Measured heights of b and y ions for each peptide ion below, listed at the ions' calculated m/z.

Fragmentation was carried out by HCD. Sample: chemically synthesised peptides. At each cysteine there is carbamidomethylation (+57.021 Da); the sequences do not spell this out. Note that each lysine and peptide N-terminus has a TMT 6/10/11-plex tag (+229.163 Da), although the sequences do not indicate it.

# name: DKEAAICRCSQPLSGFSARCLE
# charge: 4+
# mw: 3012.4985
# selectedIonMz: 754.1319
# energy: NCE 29
| Ion m/z | height | Annotation |
| :--- | :--- | :--- |
| 345.197 | 333 | b1+ |
| 416.252 | 333 | b3++ |
| 593.308 | 999 | b11+++ |
| 625.659 | 333 | b12+++ |
| 663.353 | 666 | b13+++ |
| 692.364 | 333 | b14+++ |
| 711.371 | 333 | b15+++ |
| 889.458 | 333 | b11++ |
| 1026.467 | 666 | y9+ |

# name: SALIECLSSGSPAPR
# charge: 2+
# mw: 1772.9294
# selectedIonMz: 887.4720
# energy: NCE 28
| Ion m/z | height | Annotation |
| :--- | :--- | :--- |
| 175.119 | 969 | y1+ |
| 272.172 | 320 | y2+ |
| 317.202 | 410 | b1+ |
| 388.239 | 629 | b2+ |
| 440.262 | 509 | y4+ |
| 501.323 | 999 | b3+ |
| 516.251 | 190 | y10++ |
| 584.315 | 190 | y6+ |
| 614.407 | 759 | b4+ |
| 671.347 | 220 | y7+ |
| 743.450 | 579 | b5+ |
| 758.379 | 370 | y8+ |
| 871.463 | 300 | y9+ |
| 903.481 | 290 | b6+ |
| 1016.565 | 170 | b7+ |
| 1031.494 | 919 | y10+ |
| 1103.597 | 170 | b8+ |
| 1160.536 | 669 | y11+ |
| 1273.620 | 460 | y12+ |
| 1334.682 | 310 | b11+ |
| 1386.705 | 280 | y13+ |
| 1457.742 | 270 | y14+ |
| 1502.772 | 210 | b13+ |

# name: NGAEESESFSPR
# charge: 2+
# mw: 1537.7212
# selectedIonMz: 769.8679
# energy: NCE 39
| Ion m/z | height | Annotation |
| :--- | :--- | :--- |
| 175.119 | 612 | y1+ |
| 272.172 | 897 | y2+ |
| 344.213 | 918 | b1+ |
| 359.204 | 326 | y3+ |
| 401.235 | 530 | b2+ |
| 472.272 | 673 | b3+ |
| 506.272 | 204 | y4+ |
| 593.304 | 999 | y5+ |
| 601.314 | 836 | b4+ |
| 722.347 | 122 | y6+ |
| 730.357 | 877 | b5+ |
| 809.379 | 571 | y7+ |
| 817.389 | 449 | b6+ |
| 938.421 | 347 | y8+ |
| 946.432 | 652 | b7+ |
| 1033.464 | 550 | b8+ |
| 1067.464 | 143 | y9+ |
| 1138.501 | 143 | y10+ |
| 1180.532 | 184 | b9+ |
| 1195.523 | 387 | y11+ |
| 1267.564 | 143 | b10+ |

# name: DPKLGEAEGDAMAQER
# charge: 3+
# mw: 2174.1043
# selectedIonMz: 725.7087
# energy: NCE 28
| Ion m/z | height | Annotation |
| :--- | :--- | :--- |
| 175.119 | 270 | y1+ |
| 304.162 | 30 | y2+ |
| 345.197 | 949 | b1+ |
| 400.258 | 80 | b3++ |
| 456.800 | 170 | b4++ |
| 485.310 | 70 | b5++ |
| 503.257 | 40 | y4+ |
| 549.832 | 440 | b6++ |
| 585.350 | 190 | b7++ |
| 634.298 | 30 | y5+ |
| 649.871 | 340 | b8++ |
| 678.382 | 50 | b9++ |
| 705.335 | 519 | y6+ |
| 735.896 | 999 | b10++ |
| 771.414 | 240 | b11++ |
| 836.934 | 190 | b12++ |
| 872.453 | 100 | b13++ |
| 877.383 | 140 | y8+ |
| 915.964 | 889 | y15++ |
| 936.482 | 50 | b14++ |
| 1001.004 | 170 | b15++ |
| 1006.426 | 50 | y9+ |
| 1077.463 | 110 | y10+ |
| 1206.505 | 30 | y11+ |

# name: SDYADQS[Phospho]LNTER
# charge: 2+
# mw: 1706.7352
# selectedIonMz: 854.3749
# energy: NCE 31
| Ion m/z | height | Annotation |
| :--- | :--- | :--- |
| 175.119 | 559 | y1+ |
| 304.162 | 90 | y2+ |
| 317.202 | 140 | b1+ |
| 405.209 | 110 | y3+ |
| 432.229 | 849 | b2+ |
| 519.252 | 90 | y4+ |
| 595.292 | 210 | b3+ |
| 632.336 | 190 | y5+ |
| 666.330 | 250 | b4+ |
| 781.357 | 999 | b5+ |
| 909.415 | 180 | b6+ |
| 1276.521 | 30 | y10+ |

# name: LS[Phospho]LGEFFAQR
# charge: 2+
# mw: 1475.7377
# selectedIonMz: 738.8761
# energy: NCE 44
| Ion m/z | height | Annotation |
| :--- | :--- | :--- |
| 175.119 | 999 | y1+ |
| 303.178 | 130 | y2+ |
| 343.254 | 460 | b1+ |
| 374.215 | 150 | y3+ |
| 510.253 | 20 | b2+ |
| 521.283 | 130 | y4+ |
| 668.352 | 340 | y5+ |
| 680.358 | 20 | b4+ |
| 797.394 | 30 | y6+ |
| 809.401 | 70 | b5+ |
| 854.416 | 150 | y7+ |
| 956.469 | 30 | b6+ |
| 967.500 | 130 | y8+ |